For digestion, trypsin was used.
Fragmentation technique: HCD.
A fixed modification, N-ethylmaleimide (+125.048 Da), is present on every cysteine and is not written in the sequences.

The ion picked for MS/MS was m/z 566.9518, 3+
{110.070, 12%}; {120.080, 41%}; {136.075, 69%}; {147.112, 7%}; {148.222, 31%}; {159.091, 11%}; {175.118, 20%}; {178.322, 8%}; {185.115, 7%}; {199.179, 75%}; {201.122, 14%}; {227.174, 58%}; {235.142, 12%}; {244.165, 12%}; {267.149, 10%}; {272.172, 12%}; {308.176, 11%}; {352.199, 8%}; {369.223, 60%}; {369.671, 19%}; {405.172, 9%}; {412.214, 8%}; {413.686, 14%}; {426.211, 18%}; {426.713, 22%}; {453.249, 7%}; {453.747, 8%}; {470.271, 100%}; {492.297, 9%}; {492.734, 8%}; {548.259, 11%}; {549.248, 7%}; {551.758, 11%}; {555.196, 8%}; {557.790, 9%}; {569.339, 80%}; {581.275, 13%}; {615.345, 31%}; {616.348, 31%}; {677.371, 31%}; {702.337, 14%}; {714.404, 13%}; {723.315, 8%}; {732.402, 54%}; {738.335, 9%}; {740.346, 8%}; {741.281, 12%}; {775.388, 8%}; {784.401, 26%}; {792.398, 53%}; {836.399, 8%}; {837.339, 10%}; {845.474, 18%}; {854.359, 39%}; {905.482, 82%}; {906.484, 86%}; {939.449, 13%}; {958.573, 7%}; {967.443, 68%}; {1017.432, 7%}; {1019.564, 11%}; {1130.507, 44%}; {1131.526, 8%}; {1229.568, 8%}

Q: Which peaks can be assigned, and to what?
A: 110.070 [H immonium], 136.075 [Y immonium], 159.091 [W immonium], 175.118 [y1], 185.115 [y3(2+)], 199.179 [internal LL-CO], 201.122 [internal VT], 227.174 [internal LL], 272.172 [y2], 352.199 [y3-NH3], 369.223 [y3], 453.249 [y4-NH3], 470.271 [y4], 555.196 [b5], 569.339 [y5], 732.402 [y6], 741.281 [b6], 784.401 [y13(2+)], 837.339 [b7-NH3], 854.359 [b7], 939.449 [a8], 958.573 [y8], 967.443 [b8], 1130.507 [b9], 1229.568 [b10]

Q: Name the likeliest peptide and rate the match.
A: MNGDHWLLYVTPPR
Posterior probability: 0.99
Other candidates: n/a

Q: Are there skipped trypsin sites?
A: No missed cleavages.

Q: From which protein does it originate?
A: RHTO0S22e01772g1_1 (RHTO0S_22e01772g, A0A061BI17, Rhodotorula toruloides), residues 191 to 204; it is shared, with other genes numbering 3.

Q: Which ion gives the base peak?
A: m/z 470.271, ion y4, the last 4 residues (TPPR), charge 1+.

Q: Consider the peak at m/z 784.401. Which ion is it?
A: m/z: 784.401 | Ion: y13(2+) | Description: the last 13 residues (NGDHWLLYVTPPR), charge 2+